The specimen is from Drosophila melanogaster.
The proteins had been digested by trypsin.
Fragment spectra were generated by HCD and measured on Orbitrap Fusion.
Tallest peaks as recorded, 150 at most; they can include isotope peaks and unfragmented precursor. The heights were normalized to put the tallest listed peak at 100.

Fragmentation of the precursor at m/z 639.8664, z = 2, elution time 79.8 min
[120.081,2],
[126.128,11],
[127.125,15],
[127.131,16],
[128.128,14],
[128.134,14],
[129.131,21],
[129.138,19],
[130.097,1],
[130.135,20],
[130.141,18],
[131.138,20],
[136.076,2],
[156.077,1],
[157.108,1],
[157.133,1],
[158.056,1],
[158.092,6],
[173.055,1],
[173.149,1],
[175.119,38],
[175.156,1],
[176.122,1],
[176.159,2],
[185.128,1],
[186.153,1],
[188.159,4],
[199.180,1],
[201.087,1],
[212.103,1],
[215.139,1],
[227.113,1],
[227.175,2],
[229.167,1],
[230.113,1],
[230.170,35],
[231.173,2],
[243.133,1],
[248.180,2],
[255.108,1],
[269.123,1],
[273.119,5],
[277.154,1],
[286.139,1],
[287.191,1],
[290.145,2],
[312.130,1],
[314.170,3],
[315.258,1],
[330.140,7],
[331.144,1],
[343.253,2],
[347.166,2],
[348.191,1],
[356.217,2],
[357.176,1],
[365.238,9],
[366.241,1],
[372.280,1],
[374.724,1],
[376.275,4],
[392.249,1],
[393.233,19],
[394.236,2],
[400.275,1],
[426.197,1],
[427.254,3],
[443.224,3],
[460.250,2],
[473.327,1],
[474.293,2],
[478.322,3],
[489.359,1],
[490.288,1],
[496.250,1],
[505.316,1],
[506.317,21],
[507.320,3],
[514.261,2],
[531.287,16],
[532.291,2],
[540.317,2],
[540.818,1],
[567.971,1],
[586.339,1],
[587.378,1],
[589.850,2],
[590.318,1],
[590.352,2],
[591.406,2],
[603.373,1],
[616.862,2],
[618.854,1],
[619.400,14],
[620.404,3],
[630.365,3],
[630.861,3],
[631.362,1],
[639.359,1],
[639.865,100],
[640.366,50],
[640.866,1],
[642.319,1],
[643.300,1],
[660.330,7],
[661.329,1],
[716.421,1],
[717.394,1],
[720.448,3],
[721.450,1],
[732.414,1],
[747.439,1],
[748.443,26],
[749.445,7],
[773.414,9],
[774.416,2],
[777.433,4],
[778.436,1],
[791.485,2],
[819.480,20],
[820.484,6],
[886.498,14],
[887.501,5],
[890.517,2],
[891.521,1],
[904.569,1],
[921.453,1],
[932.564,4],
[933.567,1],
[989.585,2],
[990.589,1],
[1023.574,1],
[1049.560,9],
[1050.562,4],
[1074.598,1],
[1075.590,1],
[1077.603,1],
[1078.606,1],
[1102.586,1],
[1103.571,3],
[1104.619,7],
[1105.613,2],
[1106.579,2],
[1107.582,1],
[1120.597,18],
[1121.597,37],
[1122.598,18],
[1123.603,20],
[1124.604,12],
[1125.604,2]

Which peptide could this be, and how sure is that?
[TMT6plex]-YLIEALGDR 0.99

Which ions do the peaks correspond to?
{"175.119": "y1+", "290.145": "y2+", "347.166": "y3+", "460.250": "y4+", "531.287": "y5+", "660.330": "y6+", "773.414": "y7+", "886.498": "y8+", "393.233": "b1+", "506.317": "b2+", "619.400": "b3+", "748.443": "b4+", "819.480": "b5+", "932.564": "b6+", "989.585": "b7+", "1104.619": "b8+", "157.108": "y1-H2O+", "158.092": "y1-NH3+", "273.119": "y2-NH3+", "330.140": "y3-NH3+", "443.224": "y4-NH3+", "514.261": "y5-NH3+", "642.319": "y6-H2O+", "643.300": "y6-NH3+", "365.238": "a1+", "478.322": "a2+", "591.406": "a3+", "720.448": "a4+", "791.485": "a5+", "904.569": "a6+", "639.865": "precursor++", "157.133": "internal AL-CO", "173.055": "internal GD", "185.128": "internal AL", "199.180": "internal LI-CO", "201.087": "internal EA", "215.139": "internal IE-CO", "227.175": "internal LI", "243.133": "internal IE", "286.139": "internal LGD", "314.170": "internal IEA", "356.217": "internal LIE", "357.176": "internal ALGD", "427.254": "internal LIEA", "136.076": "imm Y", "230.170": "tag ion", "126.128": "reporter ion", "127.125": "reporter ion", "127.131": "reporter ion", "128.128": "reporter ion", "128.134": "reporter ion", "129.131": "reporter ion", "129.138": "reporter ion", "130.135": "reporter ion", "130.141": "reporter ion", "131.138": "reporter ion", "176.122": "y1+ 13C", "231.173": "tag ion 13C", "331.144": "y3-NH3+ 13C", "366.241": "a1+ 13C", "394.236": "b1+ 13C", "507.320": "b2+ 13C", "532.291": "y5+ 13C", "620.404": "b3+ 13C", "640.366": "precursor++ 13C", "640.866": "precursor++ 13C2", "661.329": "y6+ 13C", "721.450": "a4+ 13C", "749.445": "b4+ 13C", "774.416": "y7+ 13C", "820.484": "b5+ 13C", "887.501": "y8+ 13C", "933.567": "b6+ 13C", "990.589": "b7+ 13C", "1105.613": "b8+ 13C"}

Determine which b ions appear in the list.
b1, b2, b3, b4, b5, b6, b7 and b8.

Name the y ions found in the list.
y1, y2, y3, y4, y5, y6, y7 and y8.